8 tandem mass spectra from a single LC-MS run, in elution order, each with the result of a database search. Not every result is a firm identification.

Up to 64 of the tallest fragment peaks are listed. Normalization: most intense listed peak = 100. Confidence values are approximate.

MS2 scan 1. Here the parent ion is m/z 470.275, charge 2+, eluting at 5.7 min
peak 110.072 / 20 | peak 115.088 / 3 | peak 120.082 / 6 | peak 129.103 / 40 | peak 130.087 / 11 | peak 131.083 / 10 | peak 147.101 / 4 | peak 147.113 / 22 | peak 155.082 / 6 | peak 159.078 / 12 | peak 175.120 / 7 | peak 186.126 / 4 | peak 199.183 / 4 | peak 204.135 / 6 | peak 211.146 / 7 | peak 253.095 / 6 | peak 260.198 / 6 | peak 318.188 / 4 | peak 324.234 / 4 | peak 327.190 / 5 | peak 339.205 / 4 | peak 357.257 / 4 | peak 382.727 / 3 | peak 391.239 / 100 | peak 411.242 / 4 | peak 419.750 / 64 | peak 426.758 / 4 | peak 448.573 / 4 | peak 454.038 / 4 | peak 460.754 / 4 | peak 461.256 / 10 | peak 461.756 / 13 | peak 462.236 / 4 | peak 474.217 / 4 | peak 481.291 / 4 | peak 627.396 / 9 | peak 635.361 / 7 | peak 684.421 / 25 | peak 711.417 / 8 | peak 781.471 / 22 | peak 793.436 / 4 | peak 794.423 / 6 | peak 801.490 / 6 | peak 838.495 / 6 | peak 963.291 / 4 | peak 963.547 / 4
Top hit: TGPGNRPLK (0.99)
PTMs: none | From protein: DNA-directed RNA polymerase subunit beta' (rpoC, A0A8S0WLQ8)
Fragment assignments: y1-H2O = 129.103; y1-NH3 = 130.087; a2 = 131.083; y1 = 147.113; int. GP = 155.082; b2 = 159.078; int. PL = 211.146; y2 = 260.198; y3 = 357.257; y7-NH3 2+ = 382.727; y7 2+ = 391.239; y8-NH3 2+ = 411.242; y8 2+ = 419.750; p-NH3 2+ = 461.756; int. NRPL = 481.291; y5 = 627.396; int. PGNRPL = 635.361; y6 = 684.421; y7 = 781.471; b8 = 793.436; y8 = 838.495

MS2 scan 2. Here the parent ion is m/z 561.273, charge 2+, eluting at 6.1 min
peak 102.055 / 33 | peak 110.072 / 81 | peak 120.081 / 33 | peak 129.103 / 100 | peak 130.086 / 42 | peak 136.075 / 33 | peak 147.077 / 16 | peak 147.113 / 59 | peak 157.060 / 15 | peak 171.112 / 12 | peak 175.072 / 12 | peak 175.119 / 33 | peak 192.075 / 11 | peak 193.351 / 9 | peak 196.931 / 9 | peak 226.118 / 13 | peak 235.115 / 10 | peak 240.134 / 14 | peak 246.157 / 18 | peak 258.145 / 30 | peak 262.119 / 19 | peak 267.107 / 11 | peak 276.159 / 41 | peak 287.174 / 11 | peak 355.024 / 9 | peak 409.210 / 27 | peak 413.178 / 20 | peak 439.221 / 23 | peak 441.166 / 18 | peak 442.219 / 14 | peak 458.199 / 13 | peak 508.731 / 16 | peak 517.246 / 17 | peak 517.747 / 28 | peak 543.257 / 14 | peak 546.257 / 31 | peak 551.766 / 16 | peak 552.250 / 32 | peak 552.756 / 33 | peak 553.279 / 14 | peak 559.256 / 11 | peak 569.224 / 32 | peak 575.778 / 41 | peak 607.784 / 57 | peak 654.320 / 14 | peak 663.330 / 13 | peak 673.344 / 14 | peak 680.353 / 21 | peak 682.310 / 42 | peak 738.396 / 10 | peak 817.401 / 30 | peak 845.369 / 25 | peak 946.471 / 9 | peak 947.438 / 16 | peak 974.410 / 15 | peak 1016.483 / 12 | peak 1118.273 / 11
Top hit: SSEHQLYEK selected as M+1 (0.99)
PTMs: none | From protein: Chaperone protein DnaK (DEACI_1565, A0A8S0WFC6)
Fragment assignments: Imm-E = 102.055; Imm-H = 110.072; y1-H2O = 129.103; y1-NH3 = 130.086; Imm-Y = 136.075; a2 = 147.077; y1 = 147.113; b2-H2O = 157.060; b2 = 175.072; y2-H2O = 258.145; int. EH = 267.107; y2 = 276.159; y6 2+ = 409.210; a4 = 413.178; y3 = 439.221; b4 = 441.166; y8-NH3 2+ = 508.731; y8 2+ = 517.246; y8 2+ M+1 = 517.747; p-H2O 2+ = 551.766; p-NH3 2+ = 552.250; p-NH3 2+ M+1 = 552.756; b5 = 569.224; y5-NH3 = 663.330; y5 = 680.353; b6 = 682.310; y6 = 817.401; b7 = 845.369; y7 = 946.471; b8 = 974.410; y8-NH3 = 1016.483

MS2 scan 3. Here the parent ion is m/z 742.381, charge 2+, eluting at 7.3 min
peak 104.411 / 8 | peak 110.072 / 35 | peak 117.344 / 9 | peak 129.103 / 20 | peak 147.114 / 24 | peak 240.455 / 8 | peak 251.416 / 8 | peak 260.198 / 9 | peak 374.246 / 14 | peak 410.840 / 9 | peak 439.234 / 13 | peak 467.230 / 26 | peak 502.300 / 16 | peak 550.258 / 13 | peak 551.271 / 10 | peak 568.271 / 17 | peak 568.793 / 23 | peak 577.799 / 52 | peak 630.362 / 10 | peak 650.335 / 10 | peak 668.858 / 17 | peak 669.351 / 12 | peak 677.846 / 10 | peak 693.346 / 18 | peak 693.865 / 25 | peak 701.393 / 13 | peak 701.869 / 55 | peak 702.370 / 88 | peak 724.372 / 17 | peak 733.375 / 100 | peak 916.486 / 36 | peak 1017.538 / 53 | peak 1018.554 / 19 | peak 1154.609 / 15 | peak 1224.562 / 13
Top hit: ESLHTSQAQGANLK (0.99)
PTMs: none | From protein: BlaR1 peptidase M56 (DEACI_2890, A0A8S0X040)
Fragment assignments: Imm-H = 110.072; y1-H2O = 129.103; y1 = 147.114; y2 = 260.198; y3 = 374.246; a4 = 439.234; b4 = 467.230; y5 = 502.300; b5-H2O = 550.258; b5 = 568.271; y11-H2O 2+ = 568.793; y11 2+ = 577.799; y6 = 630.362; y13-H2O 2+ = 668.858; y13-NH3 2+ = 669.351; y13 2+ = 677.846; y7 = 701.393; p-H2O 2+ = 733.375; y9 = 916.486; y10 = 1017.538; y11 = 1154.609; b12 = 1224.562

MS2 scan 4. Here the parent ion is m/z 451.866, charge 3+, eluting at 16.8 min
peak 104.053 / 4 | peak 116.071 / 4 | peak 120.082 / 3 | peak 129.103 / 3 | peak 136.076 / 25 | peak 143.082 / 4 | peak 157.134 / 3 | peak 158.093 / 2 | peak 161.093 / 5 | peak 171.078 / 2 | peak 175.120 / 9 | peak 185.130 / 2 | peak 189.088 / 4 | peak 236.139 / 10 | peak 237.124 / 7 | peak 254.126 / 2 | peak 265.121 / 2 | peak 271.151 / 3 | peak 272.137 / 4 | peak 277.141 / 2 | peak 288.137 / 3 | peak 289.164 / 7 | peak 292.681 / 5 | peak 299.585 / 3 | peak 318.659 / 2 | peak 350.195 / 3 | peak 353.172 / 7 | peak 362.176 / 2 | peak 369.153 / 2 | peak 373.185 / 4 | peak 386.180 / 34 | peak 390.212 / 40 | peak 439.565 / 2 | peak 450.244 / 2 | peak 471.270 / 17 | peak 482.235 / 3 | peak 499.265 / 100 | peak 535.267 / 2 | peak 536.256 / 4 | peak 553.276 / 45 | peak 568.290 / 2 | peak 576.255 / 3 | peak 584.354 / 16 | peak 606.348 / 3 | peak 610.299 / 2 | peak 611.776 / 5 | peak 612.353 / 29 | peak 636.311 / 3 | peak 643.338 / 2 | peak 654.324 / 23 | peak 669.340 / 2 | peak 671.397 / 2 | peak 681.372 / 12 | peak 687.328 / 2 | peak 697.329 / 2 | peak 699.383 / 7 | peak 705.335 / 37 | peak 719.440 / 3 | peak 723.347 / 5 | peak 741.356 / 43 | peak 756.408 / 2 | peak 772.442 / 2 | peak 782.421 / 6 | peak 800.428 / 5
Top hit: MAGGQDIPIEER with a calcium ion in place of two protons (+37.947 Da); the site is not settled (0.30)
Fragment assignments: Imm-M = 104.053; y1-NH3 = 158.093; y1 = 175.120; y10 2+ = 576.255; y11 2+ = 611.776; y5 = 643.338

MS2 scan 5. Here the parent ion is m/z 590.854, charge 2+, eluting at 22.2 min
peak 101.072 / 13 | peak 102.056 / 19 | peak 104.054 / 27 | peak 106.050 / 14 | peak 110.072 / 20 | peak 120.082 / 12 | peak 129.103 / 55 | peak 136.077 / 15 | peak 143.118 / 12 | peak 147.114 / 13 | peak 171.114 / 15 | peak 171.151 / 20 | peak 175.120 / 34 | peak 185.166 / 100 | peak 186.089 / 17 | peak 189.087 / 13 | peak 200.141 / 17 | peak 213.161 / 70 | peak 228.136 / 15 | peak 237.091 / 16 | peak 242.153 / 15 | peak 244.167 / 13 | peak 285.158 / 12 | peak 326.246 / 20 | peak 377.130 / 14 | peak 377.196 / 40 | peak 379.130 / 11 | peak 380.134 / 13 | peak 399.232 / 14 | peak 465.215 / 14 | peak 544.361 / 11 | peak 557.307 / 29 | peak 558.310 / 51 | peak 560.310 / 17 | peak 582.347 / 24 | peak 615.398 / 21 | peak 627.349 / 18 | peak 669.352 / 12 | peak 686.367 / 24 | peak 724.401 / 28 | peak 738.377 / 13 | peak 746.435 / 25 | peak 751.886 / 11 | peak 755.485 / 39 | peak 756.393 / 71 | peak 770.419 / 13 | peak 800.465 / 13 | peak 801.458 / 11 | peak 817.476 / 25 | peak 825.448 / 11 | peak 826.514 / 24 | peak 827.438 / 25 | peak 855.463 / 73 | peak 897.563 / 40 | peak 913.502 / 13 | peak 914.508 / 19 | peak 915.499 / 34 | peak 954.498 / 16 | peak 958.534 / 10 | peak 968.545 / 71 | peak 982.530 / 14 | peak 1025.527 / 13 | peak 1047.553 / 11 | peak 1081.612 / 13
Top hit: VLLVEQD(-h2o)GVVK (0.75); alternatively VLLVE(-h2o)QDGVVK (0.10)
These differ only in where the modification sits.
From protein: Large ribosomal subunit protein bL21 (rplU, A0A8S0WKJ6)
Fragment assignments for the leading candidate: Imm-Q = 101.072; Imm-E = 102.056; y1-H2O = 129.103; y1 = 147.114; a2 = 185.166; b2 = 213.161; b3 = 326.246; y6 = 627.349; y7-H2O = 738.377; y7 = 756.393; y8 = 855.463; y9 = 968.545

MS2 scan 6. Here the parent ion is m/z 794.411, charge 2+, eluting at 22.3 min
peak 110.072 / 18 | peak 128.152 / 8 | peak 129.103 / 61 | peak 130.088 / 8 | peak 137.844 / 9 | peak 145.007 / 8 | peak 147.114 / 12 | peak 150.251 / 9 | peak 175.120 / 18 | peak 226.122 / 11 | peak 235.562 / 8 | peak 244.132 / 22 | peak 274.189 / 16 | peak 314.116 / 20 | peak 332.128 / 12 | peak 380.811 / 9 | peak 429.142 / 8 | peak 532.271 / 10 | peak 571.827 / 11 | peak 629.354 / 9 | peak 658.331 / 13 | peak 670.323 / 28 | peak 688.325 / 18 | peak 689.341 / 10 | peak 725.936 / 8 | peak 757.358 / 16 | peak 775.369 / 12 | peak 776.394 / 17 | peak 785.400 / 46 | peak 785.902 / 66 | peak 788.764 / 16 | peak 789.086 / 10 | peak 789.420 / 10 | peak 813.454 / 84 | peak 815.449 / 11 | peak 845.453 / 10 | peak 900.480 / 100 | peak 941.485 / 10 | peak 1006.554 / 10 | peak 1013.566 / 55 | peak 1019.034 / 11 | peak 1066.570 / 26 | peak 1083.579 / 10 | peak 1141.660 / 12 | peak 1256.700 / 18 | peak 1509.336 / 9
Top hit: EW(ox)DKLSPAIEEVR (0.75)
Fragment assignments: y1 = 175.120; int. DK = 244.132; y2 = 274.189; b2-H2O = 314.116; b2 = 332.128; b3-H2O = 429.142; y4 = 532.271; b5-H2O = 670.323; b5 = 688.325; b6-H2O = 757.358; b6 = 775.369; p-H2O 2+ = 785.400; p-NH3 2+ = 785.902; y7 = 813.454; y8 = 900.480; y9 = 1013.566; y10 = 1141.660; y11 = 1256.700

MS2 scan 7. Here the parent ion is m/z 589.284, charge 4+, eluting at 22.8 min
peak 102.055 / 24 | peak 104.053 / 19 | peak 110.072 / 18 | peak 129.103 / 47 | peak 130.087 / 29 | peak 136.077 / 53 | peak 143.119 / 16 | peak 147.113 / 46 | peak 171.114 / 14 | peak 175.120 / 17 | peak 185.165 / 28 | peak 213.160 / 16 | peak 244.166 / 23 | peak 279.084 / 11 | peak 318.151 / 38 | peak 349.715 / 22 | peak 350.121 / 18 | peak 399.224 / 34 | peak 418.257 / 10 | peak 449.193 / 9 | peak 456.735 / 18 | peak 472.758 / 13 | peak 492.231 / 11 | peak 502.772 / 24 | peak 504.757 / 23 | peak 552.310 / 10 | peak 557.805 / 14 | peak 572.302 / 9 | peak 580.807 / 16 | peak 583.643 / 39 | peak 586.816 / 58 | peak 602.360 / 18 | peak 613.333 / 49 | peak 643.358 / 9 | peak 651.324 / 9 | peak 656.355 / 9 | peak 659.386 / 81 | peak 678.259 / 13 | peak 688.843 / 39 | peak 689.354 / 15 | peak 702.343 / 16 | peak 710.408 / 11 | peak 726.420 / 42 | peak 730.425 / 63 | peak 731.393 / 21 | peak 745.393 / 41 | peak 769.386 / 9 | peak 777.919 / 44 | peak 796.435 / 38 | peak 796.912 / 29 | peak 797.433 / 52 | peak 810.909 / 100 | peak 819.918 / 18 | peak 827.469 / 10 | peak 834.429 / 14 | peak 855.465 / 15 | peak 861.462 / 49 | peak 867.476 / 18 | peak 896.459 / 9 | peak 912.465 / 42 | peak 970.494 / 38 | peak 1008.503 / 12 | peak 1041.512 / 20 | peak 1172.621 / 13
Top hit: MW(diox)VNDYNNLPAHAPFGGYKK (0.80); alternatively M(diox)WVNDYNNLPAHAPFGGYKK (0.10)
These differ only in where the modification sits.
From protein: Aldehyde dehydrogenase B (DEACI_0771, A0A8S0WW96)
Fragment assignments for the leading candidate: Imm-M = 104.053; Imm-H = 110.072; y1-H2O = 129.103; y1-NH3 = 130.087; Imm-Y = 136.077; y1 = 147.113; b2 = 350.121; b3 = 449.193; y9 2+ = 502.772; y5 = 552.310; y11 2+ = 586.816; y12 2+ = 643.358; b5 = 678.259; y7 = 796.435; y8 = 867.476; y16 2+ = 896.459; y11 = 1172.621

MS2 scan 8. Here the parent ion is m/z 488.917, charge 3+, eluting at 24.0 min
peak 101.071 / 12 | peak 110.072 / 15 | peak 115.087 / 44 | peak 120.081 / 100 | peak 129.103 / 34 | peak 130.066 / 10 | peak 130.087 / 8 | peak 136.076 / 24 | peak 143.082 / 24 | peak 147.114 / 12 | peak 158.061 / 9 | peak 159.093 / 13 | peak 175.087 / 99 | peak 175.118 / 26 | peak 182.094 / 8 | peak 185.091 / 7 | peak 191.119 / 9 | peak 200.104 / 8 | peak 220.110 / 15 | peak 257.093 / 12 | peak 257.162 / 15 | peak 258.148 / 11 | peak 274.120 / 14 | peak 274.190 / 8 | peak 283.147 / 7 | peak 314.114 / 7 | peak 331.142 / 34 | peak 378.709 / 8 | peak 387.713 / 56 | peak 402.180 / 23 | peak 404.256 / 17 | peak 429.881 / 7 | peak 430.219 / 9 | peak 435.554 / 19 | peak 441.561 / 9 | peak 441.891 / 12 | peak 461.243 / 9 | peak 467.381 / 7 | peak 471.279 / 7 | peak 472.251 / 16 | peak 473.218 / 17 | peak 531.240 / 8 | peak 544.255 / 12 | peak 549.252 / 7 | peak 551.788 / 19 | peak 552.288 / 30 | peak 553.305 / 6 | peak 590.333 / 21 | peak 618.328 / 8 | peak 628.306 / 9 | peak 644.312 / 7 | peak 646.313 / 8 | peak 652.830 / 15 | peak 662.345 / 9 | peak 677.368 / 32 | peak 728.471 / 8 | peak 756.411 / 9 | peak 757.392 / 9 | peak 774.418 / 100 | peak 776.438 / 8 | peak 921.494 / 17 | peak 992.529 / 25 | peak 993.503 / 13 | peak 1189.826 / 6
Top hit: AAW(ox)QAFPSWKEK (0.75)
Fragment assignments: Imm-Q = 101.071; a2 = 115.087; Imm-F = 120.081; y1-H2O = 129.103; y1-NH3 = 130.087; b2 = 143.082; y1 = 147.114; Imm-W = 159.093; int. PS = 185.091; int. QA = 200.104; y2-H2O = 258.148; int. AW(ox) = 274.120; int. W(ox)Q = 331.142; y6-H2O 2+ = 378.709; y6 2+ = 387.713; int. AW(ox)Q = 402.180; y3 = 404.256; y10 3+ = 441.561; y10 3+ M+1 = 441.891; y7 2+ = 461.243; b4 = 473.218; b5 = 544.255; int. W(ox)QAF = 549.252; y9-H2O 2+ = 551.788; y9-NH3 2+ = 552.288; y4 = 590.333; y10-H2O 2+ = 652.830; y5 = 677.368; y6-H2O = 756.411; y6-NH3 = 757.392; y6 = 774.418; y7 = 921.494; y8 = 992.529

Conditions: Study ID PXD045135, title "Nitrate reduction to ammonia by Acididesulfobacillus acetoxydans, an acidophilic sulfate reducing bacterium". Organism: Acididesulfobacillus acetoxydans. Sample details: strain: DSM 29876; material: cells; medium: anoxic basal medium with glycerol and yeast extract; time: mid-exponential phase; treatment: nitrate as electron acceptor (20 mM nitrate). Cleavage enzyme: trypsin. MS instrument: Orbitrap Exploris 480 | fragmentation: HCD.